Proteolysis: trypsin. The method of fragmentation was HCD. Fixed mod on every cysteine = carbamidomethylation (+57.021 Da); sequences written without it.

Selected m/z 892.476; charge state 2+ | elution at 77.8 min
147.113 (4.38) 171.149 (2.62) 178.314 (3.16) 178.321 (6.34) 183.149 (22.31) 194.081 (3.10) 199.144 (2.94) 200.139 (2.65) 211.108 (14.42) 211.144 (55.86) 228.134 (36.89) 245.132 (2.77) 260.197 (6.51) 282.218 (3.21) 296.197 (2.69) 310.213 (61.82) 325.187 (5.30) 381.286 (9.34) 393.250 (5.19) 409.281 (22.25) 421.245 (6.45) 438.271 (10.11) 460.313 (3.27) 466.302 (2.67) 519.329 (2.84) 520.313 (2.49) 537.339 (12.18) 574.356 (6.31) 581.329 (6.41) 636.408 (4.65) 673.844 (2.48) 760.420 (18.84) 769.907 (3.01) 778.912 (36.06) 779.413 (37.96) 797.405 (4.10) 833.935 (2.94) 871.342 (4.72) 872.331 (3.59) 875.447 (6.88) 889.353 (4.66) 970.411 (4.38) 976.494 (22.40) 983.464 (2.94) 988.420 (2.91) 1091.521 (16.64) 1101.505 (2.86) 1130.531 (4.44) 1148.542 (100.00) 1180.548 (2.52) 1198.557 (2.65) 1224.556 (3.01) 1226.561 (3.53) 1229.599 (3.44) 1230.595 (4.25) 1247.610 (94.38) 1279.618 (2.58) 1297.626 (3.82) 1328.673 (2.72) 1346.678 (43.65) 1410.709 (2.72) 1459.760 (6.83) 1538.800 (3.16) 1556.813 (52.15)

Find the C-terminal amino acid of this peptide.
Lysine, K.

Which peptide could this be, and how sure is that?
VQPLVVGDTDGENTVIK
Confidence in the match: very strong, 99%

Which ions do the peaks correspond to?
147.11  y1
171.15  internal VV-CO
183.15  internal PL-CO
199.14  internal VV
200.14  a2
211.11  b2-NH3
211.14  internal PL
228.13  b2
260.20  y2
310.21  internal PLV
325.19  b3
409.28  internal PLVV
421.25  b4-NH3
438.27  b4
460.31  y4
466.30  internal PLVVG
519.33  b5-H2O
520.31  b5-NH3
537.34  b5
574.36  y5
581.33  internal PLVVGD
636.41  b6
673.84  y13^2
760.42  y7
769.91  y15-H2O^2
778.91  y15^2
779.41  y15^2 13C
833.94  y16-H2O^2
875.45  y8
976.49  y9
1091.52  y10
1130.53  y11-H2O
1148.54  y11
1229.60  y12-H2O
1230.60  y12-NH3
1247.61  y12
1328.67  y13-H2O
1346.68  y13
1459.76  y14
1538.80  y15-H2O
1556.81  y15

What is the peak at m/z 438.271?
The m/z 438.271 peak is b4, meaning the first 4 residues (VQPL), charge 1+.

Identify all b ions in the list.
b2, b3, b4, b5 and b6.